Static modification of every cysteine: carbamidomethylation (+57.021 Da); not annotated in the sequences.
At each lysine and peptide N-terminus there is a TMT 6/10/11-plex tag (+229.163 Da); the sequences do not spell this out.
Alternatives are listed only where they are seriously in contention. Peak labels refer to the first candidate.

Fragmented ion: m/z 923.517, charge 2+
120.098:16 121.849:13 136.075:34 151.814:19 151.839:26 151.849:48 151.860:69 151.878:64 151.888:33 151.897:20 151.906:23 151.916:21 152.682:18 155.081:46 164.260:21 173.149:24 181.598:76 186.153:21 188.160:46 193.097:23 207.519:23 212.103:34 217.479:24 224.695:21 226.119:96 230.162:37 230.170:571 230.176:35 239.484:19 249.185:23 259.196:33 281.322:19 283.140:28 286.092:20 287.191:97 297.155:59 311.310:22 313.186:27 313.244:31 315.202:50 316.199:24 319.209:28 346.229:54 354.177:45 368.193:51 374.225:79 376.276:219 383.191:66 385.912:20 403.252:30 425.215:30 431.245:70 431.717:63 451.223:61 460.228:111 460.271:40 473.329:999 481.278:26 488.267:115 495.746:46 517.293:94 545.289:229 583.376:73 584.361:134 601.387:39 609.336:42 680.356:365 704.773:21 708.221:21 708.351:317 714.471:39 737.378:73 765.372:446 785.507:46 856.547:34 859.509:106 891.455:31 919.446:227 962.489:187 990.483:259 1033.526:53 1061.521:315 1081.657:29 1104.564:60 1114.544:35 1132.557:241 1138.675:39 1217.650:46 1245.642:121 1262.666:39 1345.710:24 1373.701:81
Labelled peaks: 376.276 y_1 +K, 473.329 y_2 +P, 601.387 y_3 +Q, 714.471 y_4 +L, 785.507 y_5 +A, 856.547 y_6 +A, 1081.657 y_9 +PGA, 1138.675 y_10 +G, 287.191 b_1 +G, 374.225 b_2 +S, 431.245 b_3 +G, 488.267 b_4 +G, 545.289 b_5 +G, 708.351 b_6 +Y, 765.372 b_7 +G, 919.446 b_9 +PG, 990.483 b_10 +A, 1061.521 b_11 +A, 1132.557 b_12 +A, 1245.642 b_13 +L, 1373.701 b_14 +Q, 583.376 y_3-18, 584.361 y_3-17, 1114.544 b_12-18, 259.196 a_1, 346.229 a_2, 403.252 a_3, 460.271 a_4, 517.293 a_5, 680.356 a_6, 737.378 a_7, 891.455 a_9, 962.489 a_10, 1033.526 a_11, 1104.564 a_12, 1217.650 a_13, 1345.710 a_14, 155.081 int. GP, 212.103 int. GPG, 226.119 int. QP, 283.140 int. GPGA, 297.155 int. PGAA, 313.186 int. ALQ, 368.193 int. PGAAA, 481.278 int. PGAAAL, 136.075 immonium Y, 230.170 cleaved tag
Suggested sequence: GSGGGYGPGAAALQPK, probability 99%
Mods: only the fixed ones; Molecular formula: C76[13C]8H134N20[15N]2O24; Theoretical neutral mass: 1845.0150 Da; Bonds covered: 14 of 15; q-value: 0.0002; Source protein: WAS/WASL interacting protein family, member 2 (Wipf2, D3ZUD3); Position in protein: 69-84; Precursor neutral mass: 1845.019 Da

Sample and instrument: Species sampled: Rattus norvegicus. Recorded for this sample: material: whole brain. The peptides come from proteins digested with trypsin. The instrument in this experiment was Orbitrap Fusion; ions were fragmented by HCD.